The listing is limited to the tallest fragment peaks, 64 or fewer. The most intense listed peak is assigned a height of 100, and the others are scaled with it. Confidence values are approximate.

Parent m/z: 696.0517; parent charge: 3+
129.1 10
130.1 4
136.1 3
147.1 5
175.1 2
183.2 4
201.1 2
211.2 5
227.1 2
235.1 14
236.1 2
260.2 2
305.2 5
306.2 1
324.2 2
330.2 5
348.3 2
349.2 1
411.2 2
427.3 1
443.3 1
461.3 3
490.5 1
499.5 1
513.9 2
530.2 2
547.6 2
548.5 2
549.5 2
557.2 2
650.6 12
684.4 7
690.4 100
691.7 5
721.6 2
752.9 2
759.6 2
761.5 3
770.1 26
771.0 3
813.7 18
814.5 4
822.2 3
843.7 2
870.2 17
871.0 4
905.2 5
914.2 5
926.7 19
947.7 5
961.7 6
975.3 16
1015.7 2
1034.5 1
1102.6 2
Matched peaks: y1 147.1 | y2 260.2 | y10 1015.7 | y11 1102.6 | y16²⁺ 770.1 | y17²⁺ 813.7 | y18²⁺ 870.2 | y19²⁺ 926.7 | y20²⁺ 975.3 | y20³⁺ 650.6 | b2 235.1 | b4 461.3 | b19²⁺ 914.2 | y1-H2O 129.1 | b19-H2O²⁺ 905.2 | prec-H2O³⁺ 690.4
Possible peptides: {"HPLLSPGGPQSPLRGSTGSLK": 0.99}
Elemental formula: C91H152N28O28
Calculated monoisotopic mass: 2085.1331 Da
Precursor error: +0.1 ppm
Cleavages seen: 9 of 20
Source protein: Calmodulin-regulated spectrin-associated protein 3 (Camsap3, Q80VC9)
Residues: 358-378
Taxon: Mus musculus

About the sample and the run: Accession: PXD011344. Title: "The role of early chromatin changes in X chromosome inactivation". Species sampled: Mus musculus. Conditions of this sample: strain: TX1072 female embryonic stem cell line or derived clone; material: embryonic stem cell nuclear extract; extract: anti-FLAG immunoprecipitation, on-bead digest. Proteolysis: trypsin. Fragmentation by HCD; spectra measured on Orbitrap Fusion. MS2 resolution: low (0.5 m/z tolerance).